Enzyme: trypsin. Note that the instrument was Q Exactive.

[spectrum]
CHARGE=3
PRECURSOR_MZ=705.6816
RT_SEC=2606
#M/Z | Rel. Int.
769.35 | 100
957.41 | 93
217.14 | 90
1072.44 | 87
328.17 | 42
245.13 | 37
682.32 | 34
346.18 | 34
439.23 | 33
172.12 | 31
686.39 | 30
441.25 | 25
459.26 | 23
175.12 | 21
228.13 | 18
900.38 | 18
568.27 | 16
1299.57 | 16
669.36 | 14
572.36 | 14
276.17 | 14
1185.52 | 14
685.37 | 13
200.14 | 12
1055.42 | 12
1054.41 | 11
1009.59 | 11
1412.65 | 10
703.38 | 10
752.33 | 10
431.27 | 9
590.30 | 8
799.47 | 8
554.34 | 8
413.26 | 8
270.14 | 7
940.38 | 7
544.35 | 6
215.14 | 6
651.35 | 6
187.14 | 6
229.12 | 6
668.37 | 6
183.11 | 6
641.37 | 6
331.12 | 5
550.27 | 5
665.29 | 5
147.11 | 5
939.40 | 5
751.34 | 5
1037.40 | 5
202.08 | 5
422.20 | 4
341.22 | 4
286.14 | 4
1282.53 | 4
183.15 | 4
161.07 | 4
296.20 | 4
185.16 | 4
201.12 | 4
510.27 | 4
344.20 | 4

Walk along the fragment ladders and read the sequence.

The precursor, m/z 705.6816 with charge state 3+, has neutral mass 2114.023 Da.

The y series goes from the C-terminus, and its starting value is water plus a proton (19.018):
y1 175.12: +156.10 = R
y2 276.17: +101.05 = T
y3 439.23: +163.06 = Y
y4 568.27: +129.04 = E
y5 682.32: +114.05 = N
y6 769.35: +87.03 = S
y7 900.38: +131.03 = M
y8 957.41: +57.03 = G
y9 1072.44: +115.03 = D
y10 1185.52: +113.08 = L/I
y11 1299.57: +114.05 = N
y12 1412.65: +113.08 = L/I
Subtracting the last y ion from MH+: 702.38 = an open gap

b ions read from the N-terminal end; the starting point is a proton (1.007):
b2 245.13: +244.12 = a gap, perhaps F + P, or L/I + M
b ion 590.30: +345.17 = an open gap
b ion 703.38: +113.08 = L/I

These singly charged ions give only part of the sequence: {244.12}{345.17}LLNLDGMSNEYTR. Leu and Ile weigh the same, so both are written L.

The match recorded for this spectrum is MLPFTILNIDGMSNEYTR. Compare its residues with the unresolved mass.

Gap 244.12 -> ML (244.125)
Gap 345.17 -> PFT (345.169)
Calculated mass 2114.018 Da; observed 2114.023 Da.

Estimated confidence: high, 99%
Peak annotations: 769.35: y6, 957.41: y8, 217.14: a2, 1072.44: y9, 328.17: internal PFT-H2O, 245.13: b2, 682.32: y5, 346.18: internal PFT, 439.23: y3, 686.39: internal PFTILN, 459.26: internal LPFT, 175.12: y1, 228.13: internal LN, 900.38: y7, 568.27: y4, 1299.57: y11, 276.17: y2, 1185.52: y10, 685.37: b6-H2O, 200.14: internal LN-CO, 1055.42: y9-NH3, 1412.65: y12, 703.38: b6, 752.33: y6-NH3, 590.30: b5, 940.38: y8-NH3, 215.14: internal TI, 187.14: internal TI-CO, 229.12: internal ID, 331.12: internal SNE, 550.27: y4-H2O, 665.29: y5-NH3, 939.40: y8-H2O, 751.34: y6-H2O, 202.08: internal SN, 422.20: y3-NH3, 341.22: internal ILN, 286.14: internal IDG, 1282.53: y11-NH3, 201.12: internal ID-CO